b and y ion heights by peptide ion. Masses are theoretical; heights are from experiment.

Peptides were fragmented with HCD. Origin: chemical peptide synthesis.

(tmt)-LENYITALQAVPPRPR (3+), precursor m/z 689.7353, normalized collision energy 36
175.1190/84% = y1
272.1717/31% = y2
311.6928/44% = y5(2+)
343.2543/27% = b1
361.2270/5% = y6(2+)
428.2728/8% = y3
460.7749/7% = y8(2+)
472.2969/18% = b2
517.3169/5% = y9(2+)
525.3256/9% = y4
552.8354/6% = y10(2+)
586.3398/32% = b3
603.3593/8% = y11(2+)
622.3784/100% = y5
721.4468/23% = y6
749.4031/73% = b4
792.4839/20% = y7
862.4872/38% = b5
862.9758/13% = y15(2+)
920.5425/16% = y8
947.0434/15% = b15(2+)
963.5349/15% = b6
1034.5720/32% = b7
1104.6637/7% = y10
1147.6560/10% = b8

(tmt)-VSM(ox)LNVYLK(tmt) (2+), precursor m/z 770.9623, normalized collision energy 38
329.2386/76% = b1
376.2757/100% = y1
416.2707/48% = b2
489.3598/51% = y2
563.3060/10% = b3
652.4232/65% = y3
676.3901/7% = b4
751.4915/24% = y4
790.4330/13% = b5
865.5345/26% = y5
889.5015/12% = b6
978.6185/14% = y6
1052.5648/5% = b7
1165.6488/5% = b8

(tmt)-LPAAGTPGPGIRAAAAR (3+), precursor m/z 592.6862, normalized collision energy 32
175.1190/25% = y1
246.1561/1% = y2
317.1932/2% = y3
343.2543/51% = b1
388.2303/3% = y4
440.3070/1% = b2
441.7670/3% = y9(2+)
459.2674/7% = y5
511.3441/9% = b3
518.8041/15% = y11(2+)
569.3280/2% = y12(2+)
582.3813/6% = b4
597.8387/5% = y13(2+)
633.3573/8% = y14(2+)
639.4027/13% = b5
668.8759/8% = y15(2+)
717.4022/100% = y16(2+)
740.4504/10% = b6
765.9514/3% = b15(2+)
801.4699/4% = b16(2+)
894.5247/2% = b8
1036.6011/4% = y11

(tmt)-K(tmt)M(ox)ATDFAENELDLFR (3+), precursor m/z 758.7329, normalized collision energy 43
175.1190/62% = y1
294.2177/15% = b1(2+)
322.1874/14% = y2
367.7354/3% = b2(2+)
435.2714/100% = y3
511.2913/20% = b5(2+)
550.2984/12% = y4
584.8254/5% = b6(2+)
587.4281/9% = b1
620.3440/6% = b7(2+)
663.3824/18% = y5
684.8653/6% = b8(2+)
741.8868/3% = b9(2+)
792.4250/6% = y6
906.4680/14% = y7
1021.5753/2% = b5
1035.5105/6% = y8
1106.5476/8% = y9
1253.6161/15% = y10
1368.6431/6% = y11
1469.6907/2% = y12
1540.7278/3% = y13

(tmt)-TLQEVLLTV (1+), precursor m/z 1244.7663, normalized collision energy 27
331.2179/5% = b1
444.3019/10% = b2
544.3705/1% = y5
572.3605/13% = b3
673.4131/4% = y6
701.4031/35% = b4
800.4716/70% = b5
801.4716/1% = y7
913.5556/94% = b6
1026.6396/100% = b7
1127.6874/44% = b8

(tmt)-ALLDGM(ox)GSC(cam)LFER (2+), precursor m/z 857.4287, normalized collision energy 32
175.1190/40% = y1
301.2073/48% = b1
304.1616/4% = y2
414.2914/46% = b2
451.2299/5% = y3
527.3754/26% = b3
564.3140/4% = y4
642.4024/100% = b4
699.4238/9% = b5
707.3287/1% = y12(2+)
724.3447/5% = y5
811.3767/5% = y6
846.4592/3% = b6
868.3982/15% = y7
903.4807/2% = b7
990.5128/3% = b8
1072.4551/21% = y9
1150.5435/4% = b9
1187.4819/6% = y10
1263.6274/3% = b10
1300.5660/5% = y11
1410.6959/1% = b11
1413.6501/4% = y12
1539.7385/4% = b12

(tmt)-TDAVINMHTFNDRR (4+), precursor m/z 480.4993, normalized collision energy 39
175.1190/37% = y1
315.8265/2% = y7(3+)
331.2201/24% = y2
354.1828/3% = y5(2+)
404.7067/11% = y6(2+)
446.2470/72% = y3
468.2385/2% = y11(3+)
473.2361/17% = y7(2+)
517.2819/100% = b3
530.2591/2% = y13(3+)
538.7563/12% = y8(2+)
595.7778/26% = y9(2+)
616.3503/56% = b4
652.3198/14% = y10(2+)
707.3583/2% = y5
729.4344/9% = b5
808.4060/1% = y6
843.4774/4% = b6

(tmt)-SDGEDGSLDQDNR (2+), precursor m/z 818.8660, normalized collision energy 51
175.1190/59% = y1
289.1619/100% = y2
317.2022/15% = b1
404.1888/3% = y3
432.2292/40% = b2
489.2506/14% = b3
532.2474/17% = y4
618.2932/18% = b4
647.2744/2% = y5
733.3202/27% = b5
790.3416/13% = b6
877.3737/7% = b7
904.4119/6% = y8
1105.4846/2% = b9

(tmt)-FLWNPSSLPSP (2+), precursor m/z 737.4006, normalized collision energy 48
116.0706/47% = y1
203.1026/41% = y2
300.1554/12% = y3
377.2386/97% = b1
490.3227/100% = b2
676.4020/38% = b3
790.4449/50% = b4
887.4977/3% = b5
974.5297/3% = b6

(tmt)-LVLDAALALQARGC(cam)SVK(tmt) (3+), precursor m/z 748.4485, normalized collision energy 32
343.2543/89% = b1
376.2757/46% = y1
442.3227/58% = b2
475.3441/12% = y2
555.4067/21% = b3
562.3762/18% = y3
567.8162/9% = y8(2+)
624.3582/5% = y9(2+)
659.8768/11% = y10(2+)
670.4337/75% = b4
716.4188/14% = y11(2+)
722.4068/13% = y4
732.9586/12% = b12(2+)
741.4708/26% = b5
751.9374/14% = y12(2+)
779.4283/42% = y5
787.4559/100% = y13(2+)
812.5079/66% = b6
844.9694/44% = y14(2+)
885.0007/7% = b15(2+)
901.5114/81% = y15(2+)
925.5920/29% = b7
934.5349/7% = b16(2+)
935.5294/7% = y6
951.0457/86% = y16(2+)
996.6291/34% = b8
1006.5665/5% = y7
1109.7131/13% = b9
1134.6251/6% = y8
1247.7091/9% = y9
1318.7462/13% = y10
1431.8303/5% = y11
1502.8674/6% = y12
1573.9045/6% = y13
1688.9315/8% = y14

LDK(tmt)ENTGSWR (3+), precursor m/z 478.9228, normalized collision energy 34
175.1190/26% = y1
229.1183/28% = b2
293.6917/19% = b3(2+)
303.6534/4% = y5(2+)
358.2130/5% = b4(2+)
361.1983/11% = y2
415.2345/5% = b5(2+)
448.2303/26% = y3
465.7583/5% = b6(2+)
505.2518/100% = y4
586.3762/27% = b3
603.8251/52% = y8(2+)
606.2994/74% = y5
630.8247/3% = b9(2+)
661.3386/50% = y9(2+)
715.4188/18% = b4
720.3423/35% = y6
829.4617/5% = b5
849.3849/10% = y7

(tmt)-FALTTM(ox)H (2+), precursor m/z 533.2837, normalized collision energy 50
156.0768/100% = y1
303.1122/2% = y2
377.2386/41% = b1
448.2757/89% = b2
561.3598/46% = b3
662.4075/26% = b4
763.4551/6% = b5